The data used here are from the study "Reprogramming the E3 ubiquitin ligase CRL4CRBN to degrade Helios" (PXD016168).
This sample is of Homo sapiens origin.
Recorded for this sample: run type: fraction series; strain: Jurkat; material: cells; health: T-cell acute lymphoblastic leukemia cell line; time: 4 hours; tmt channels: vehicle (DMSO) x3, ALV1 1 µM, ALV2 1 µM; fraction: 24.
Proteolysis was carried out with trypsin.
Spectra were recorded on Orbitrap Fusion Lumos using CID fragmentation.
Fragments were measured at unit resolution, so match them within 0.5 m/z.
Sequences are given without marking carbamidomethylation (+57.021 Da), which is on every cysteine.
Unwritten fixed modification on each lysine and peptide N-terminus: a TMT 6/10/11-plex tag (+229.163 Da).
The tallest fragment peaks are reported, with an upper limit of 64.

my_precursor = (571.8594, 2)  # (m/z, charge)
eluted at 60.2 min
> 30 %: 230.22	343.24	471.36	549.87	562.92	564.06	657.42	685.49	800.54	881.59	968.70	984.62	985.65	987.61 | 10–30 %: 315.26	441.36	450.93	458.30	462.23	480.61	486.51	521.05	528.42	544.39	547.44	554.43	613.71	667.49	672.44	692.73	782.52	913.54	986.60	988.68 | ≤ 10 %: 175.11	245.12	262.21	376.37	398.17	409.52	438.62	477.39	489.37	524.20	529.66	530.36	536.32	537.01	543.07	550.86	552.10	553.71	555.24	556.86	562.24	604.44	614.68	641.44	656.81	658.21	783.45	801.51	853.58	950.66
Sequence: LQTLPVSR
Probability: 0.99
Modifications: only the fixed ones
Chemical formula: C48[13C]4H92N13[15N]O14
Theoretical neutral mass: 1141.7022 Da
Precursor mass error: +1.8 ppm
Explained intensity: 48%
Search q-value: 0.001
Source protein: Man(5)GlcNAc(2)-PP-dolichol translocation protein RFT1 (RFT1, Q96AA3)
Residues: 213-220
Taxon: Homo sapiens
Observed mass: 1141.704 Da
Order not shown by the fragments: T3-L4
Fragment ions:
- 175.11: y1
- 245.12: y2-NH3
- 262.21: y2
- 315.26: a1
- 343.24: b1
- 458.30: y4
- 471.36: b2
- 544.39: a3
- 554.43: b3-H2O
- 562.92: precursor-H2O++
- 667.49: b4-H2O
- 672.44: y6
- 685.49: b4
- 782.52: b5
- 800.54: y7
- 801.51: y7 M+1
- 853.58: a6
- 881.59: b6
- 950.66: b7-H2O
- 968.70: b7